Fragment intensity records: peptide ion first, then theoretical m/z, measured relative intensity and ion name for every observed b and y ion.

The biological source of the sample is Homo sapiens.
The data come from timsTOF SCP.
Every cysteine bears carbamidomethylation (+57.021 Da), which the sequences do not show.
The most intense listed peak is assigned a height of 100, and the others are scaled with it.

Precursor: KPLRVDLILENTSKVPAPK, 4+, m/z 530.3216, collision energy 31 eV
244.166	47	y2
315.203	64	y3
363.729	74	y7++
411.763	34	b7++
412.255	52	y4
414.253	38	y8++
468.305	99	b8++
471.274	100	y9++
495.340	40	b4
511.324	61	y5
524.847	79	b9++
589.369	33	b10++
592.338	52	y11++
639.419	54	y6
646.390	63	b11++
709.436	13	b6
726.451	52	y7
822.520	32	b7
827.499	57	y8
935.604	40	b8
941.541	43	y9
1048.688	45	b9
1183.668	88	y11

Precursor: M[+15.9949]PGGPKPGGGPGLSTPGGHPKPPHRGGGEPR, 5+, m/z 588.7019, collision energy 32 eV
272.172	73	y2
456.191	77	b5
475.232	36	b11++
481.749	88	y9++
503.742	48	b12++
515.257	62	y5
530.276	67	y10++
572.279	40	y6
584.286	23	b6
594.323	57	y11++
642.850	100	y12++
681.339	37	b7
711.379	67	y13++
728.380	56	y7
739.890	45	y14++
759.872	53	b18++
768.401	49	y15++
816.927	32	y16++
852.403	45	b10
867.451	54	y17++
910.967	75	y18++
962.492	7	y9
989.502	26	b22++
996.020	18	y20++
1006.477	32	b12
1044.546	57	y21++
1101.567	50	y23++

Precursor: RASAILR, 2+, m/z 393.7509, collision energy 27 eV
288.203	78	y2
315.178	36	b3
386.215	75	b4
401.287	36	y3
472.324	8	y4
499.299	100	b5
559.356	99	y5
612.383	70	b6
630.393	72	y6

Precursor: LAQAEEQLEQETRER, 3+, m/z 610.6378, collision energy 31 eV
304.162	76	y2
313.187	79	b3
384.224	72	b4
474.231	48	y7++
561.310	79	y4
594.802	100	y9++
642.309	84	b6
659.323	96	y10++
723.845	59	y11++
759.363	92	y12++
823.392	90	y13++
828.397	64	b14++
858.911	51	y14++

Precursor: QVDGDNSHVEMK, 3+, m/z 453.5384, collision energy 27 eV
278.153	59	y2
407.196	40	y3
422.703	71	y7++
480.216	37	y8++
506.264	100	y4
508.727	48	y9++
541.231	38	b10++
566.240	60	y10++
643.323	31	y5
730.355	35	y6
844.398	32	y7
959.425	15	y8
1016.447	10	y9

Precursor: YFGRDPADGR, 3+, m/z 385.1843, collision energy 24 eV
232.140	45	y2
315.646	67	y6++
347.167	49	y3
418.204	17	y4
422.207	67	y8++
490.217	48	b9++
495.741	86	y9++
515.257	100	y5
630.284	49	y6
639.289	41	b5

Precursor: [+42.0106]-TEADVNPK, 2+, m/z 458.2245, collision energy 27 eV
244.166	21	y2
358.208	100	y3
457.277	22	y4
459.172	15	b4
572.304	60	y5
643.341	83	y6
772.384	51	y7